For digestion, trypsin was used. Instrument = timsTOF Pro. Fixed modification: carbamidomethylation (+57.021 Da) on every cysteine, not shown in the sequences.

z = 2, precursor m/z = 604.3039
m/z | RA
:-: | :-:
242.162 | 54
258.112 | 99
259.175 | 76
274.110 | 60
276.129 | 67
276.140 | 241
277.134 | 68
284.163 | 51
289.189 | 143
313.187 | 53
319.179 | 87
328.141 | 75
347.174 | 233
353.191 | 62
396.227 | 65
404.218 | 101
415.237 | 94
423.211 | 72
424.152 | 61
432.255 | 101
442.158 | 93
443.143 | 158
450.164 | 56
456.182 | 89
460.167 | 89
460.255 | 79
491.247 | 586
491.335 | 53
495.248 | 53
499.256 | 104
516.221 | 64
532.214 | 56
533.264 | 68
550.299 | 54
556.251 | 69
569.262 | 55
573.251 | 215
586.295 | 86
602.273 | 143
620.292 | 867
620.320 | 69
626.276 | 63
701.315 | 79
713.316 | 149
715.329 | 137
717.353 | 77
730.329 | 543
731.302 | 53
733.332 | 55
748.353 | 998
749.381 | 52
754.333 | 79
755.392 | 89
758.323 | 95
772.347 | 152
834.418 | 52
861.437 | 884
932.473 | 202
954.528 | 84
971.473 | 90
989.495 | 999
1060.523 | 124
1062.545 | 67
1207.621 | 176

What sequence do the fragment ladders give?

Precursor: m/z 604.3039; charge: 2+; neutral mass: 1206.593 Da.

Reading the y ions from the C-terminus, with water plus a proton (19.018) as the start:
y? 289.189: +270.171 = a gap of unknown composition
y? 404.218: +115.029 = D
y? 491.247: +87.029 = S
y? 620.292: +129.045 = E
y? 748.353: +128.061 = Q
y? 861.437: +113.084 = L/I
y? 932.473: +71.036 = A
y? 989.495: +57.022 = G
y? 1060.523: +71.028 = A
The last y ion falls 147.08 short of MH+, which corresponds to F

b ions: N-terminus first, starting mass one proton (1.007):
b? 276.140: +275.133 = a gap that fits F + Q, or K + M(+15.99) (order open)
b? 347.174: +71.034 = A
b? 460.255: +113.081 = L/I
b? 717.353: +257.098 = a gap that fits A + W, or C(+57.02) + P, or E + Q (order open)

Reading, N- to C-terminus: FAGALQESD[270.171 Da] (unresolved stretches are given as masses). I and L are not distinguished.

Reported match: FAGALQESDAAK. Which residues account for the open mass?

270.171 = AAK (calculated 270.169)
Its calculated mass is 1206.588 Da, and the precursor gives 1206.593.

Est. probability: 99%
Peak assignments: internal-QE at 258.112, b3 at 276.140, y3 at 289.189, internal-ALQ at 313.187, a4 at 319.179, b4 at 347.174, y4 at 404.218, internal-QESD at 460.167, b5 at 460.255, y5 at 491.247, y10++ at 495.248, y6-H2O at 602.273, y6 at 620.292, b7 at 717.353, y7-H2O at 730.329, y7 at 748.353, y8 at 861.437, y9 at 932.473, y10-H2O at 971.473, y10 at 989.495, y11 at 1060.523